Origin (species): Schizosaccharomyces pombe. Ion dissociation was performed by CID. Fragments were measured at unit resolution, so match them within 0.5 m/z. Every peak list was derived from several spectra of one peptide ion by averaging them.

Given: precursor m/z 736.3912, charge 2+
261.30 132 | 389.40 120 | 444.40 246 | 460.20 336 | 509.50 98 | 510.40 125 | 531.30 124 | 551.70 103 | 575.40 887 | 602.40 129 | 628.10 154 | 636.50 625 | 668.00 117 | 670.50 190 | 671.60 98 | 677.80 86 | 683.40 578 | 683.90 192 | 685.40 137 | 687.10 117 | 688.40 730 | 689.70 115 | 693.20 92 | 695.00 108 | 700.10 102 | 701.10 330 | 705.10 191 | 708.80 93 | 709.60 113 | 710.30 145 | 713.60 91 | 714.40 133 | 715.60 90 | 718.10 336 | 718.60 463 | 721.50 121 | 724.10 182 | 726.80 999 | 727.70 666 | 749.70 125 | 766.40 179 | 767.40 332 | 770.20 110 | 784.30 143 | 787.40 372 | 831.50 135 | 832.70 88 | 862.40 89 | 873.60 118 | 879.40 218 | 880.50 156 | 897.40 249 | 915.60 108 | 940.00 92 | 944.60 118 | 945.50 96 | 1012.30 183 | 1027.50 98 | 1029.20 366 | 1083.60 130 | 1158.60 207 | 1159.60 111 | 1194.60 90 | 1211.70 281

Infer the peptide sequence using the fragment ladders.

The precursor ion at m/z 736.3912 carries charge 2+, so its neutral mass is 1470.768 Da.

y ladder from the C-terminus, baseline water + proton = 19.018:
y2 261.30: +242.28 = possibly E + L/I, or K/Q + N
y3 389.40: +128.10 = K/Q
y4 460.20: +70.80 = A
y5 575.40: +115.20 = D
y6 688.40: +113.00 = L/I
y7 787.40: +99.00 = V
y8 915.60: +128.20 = K/Q
y9 1029.20: +113.60 = N
y10 1158.60: +129.40 = E
Step from the final y ion to the whole peptide (MH+): 313.18 = residues not identified by this step

b series | from N-terminus | start H+ (1.007):
b? 685.40: +684.39 = residues not identified by this step
b? 784.30: +98.90 = V
b? 897.40: +113.10 = L/I
b? 1083.60: +186.20 = possibly W, or A + D, or E + G, or S + V
b? 1211.70: +128.10 = K/Q
Beyond the last b ion, up to the whole peptide (MH+, less water): 242.06 = possibly E + L/I, or K/Q + N

Sequence with mass gaps: [313.18]EN(K/Q)VLDA(K/Q)[242.28]. Any L could be I.

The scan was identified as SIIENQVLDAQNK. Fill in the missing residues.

The gap of 313.18 is SII, calculated 313.200.
The gap of 242.28 is NK, calculated 242.138.
The peptide's calculated mass is 1470.768 Da.

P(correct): 99%
Peak annotations: [(261.30, "y2"), (389.40, "y3"), (460.20, "y4"), (575.40, "y5"), (636.50, "y11++"), (685.40, "b6"), (688.40, "y6"), (766.40, "b7-H2O"), (767.40, "b7-NH3"), (784.30, "b7"), (787.40, "y7"), (879.40, "b8-H2O"), (880.50, "b8-H2O 13C"), (897.40, "b8"), (915.60, "y8"), (1029.20, "y9"), (1083.60, "b10"), (1158.60, "y10"), (1159.60, "y10 13C"), (1194.60, "b11-NH3"), (1211.70, "b11")]